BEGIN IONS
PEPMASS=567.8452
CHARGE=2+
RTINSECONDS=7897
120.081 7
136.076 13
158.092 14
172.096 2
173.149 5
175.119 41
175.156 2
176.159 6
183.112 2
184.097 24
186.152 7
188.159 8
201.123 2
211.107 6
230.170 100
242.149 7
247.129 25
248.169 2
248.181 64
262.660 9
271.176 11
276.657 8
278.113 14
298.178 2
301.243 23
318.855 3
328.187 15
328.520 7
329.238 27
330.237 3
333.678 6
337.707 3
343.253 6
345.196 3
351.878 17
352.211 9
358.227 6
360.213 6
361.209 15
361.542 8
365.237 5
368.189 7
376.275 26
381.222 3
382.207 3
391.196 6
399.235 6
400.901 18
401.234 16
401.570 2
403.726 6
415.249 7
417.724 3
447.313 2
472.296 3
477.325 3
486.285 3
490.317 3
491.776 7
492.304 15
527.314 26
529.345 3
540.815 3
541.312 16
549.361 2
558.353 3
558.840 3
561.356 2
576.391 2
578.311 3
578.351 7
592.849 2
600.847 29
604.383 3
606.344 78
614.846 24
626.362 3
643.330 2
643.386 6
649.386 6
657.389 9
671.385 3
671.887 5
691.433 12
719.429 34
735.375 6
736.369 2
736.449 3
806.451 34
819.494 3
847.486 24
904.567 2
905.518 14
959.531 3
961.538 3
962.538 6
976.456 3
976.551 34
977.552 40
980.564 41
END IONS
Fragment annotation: 230.170 cleaved tag, 606.344 b3, 175.119 y1, 719.429 b4, 806.451 y6, 329.238 b1, 847.486 b5, 301.243 a1, 492.304 b2, 158.092 y1-NH3, 136.076 imm. Y, 691.433 a4, 271.176 y2-NH3, 578.351 a3, 643.386 y5, 399.235 y3-NH3, 391.196 int(YNI), 403.726 y6(2+), 529.345 y4, 558.840 precursor-H2O(2+), 626.362 y5-NH3, 819.494 a5
Matches:
- [TMT6plex]-VYNIQIR 99%
Modifications: a TMT 6/10/11-plex tag on the N-terminus | Chemical formula: C49[13C]4H88N13[15N]O13 | Calculated monoisotopic mass: 1133.6760 Da | Error: -0.1 ppm | Share of listed intensity explained: 39% | Source protein: Lymphocyte cytosolic protein 2 (LCP2, Q13094) | Location: 469-475 | Organism: Homo sapiens | Measured neutral mass: 1133.676 Da

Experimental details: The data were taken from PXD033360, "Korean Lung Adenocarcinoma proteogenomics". Origin (species): Homo sapiens. Proteins were proteolysed with trypsin. Fragment spectra were generated by HCD and measured on Q Exactive.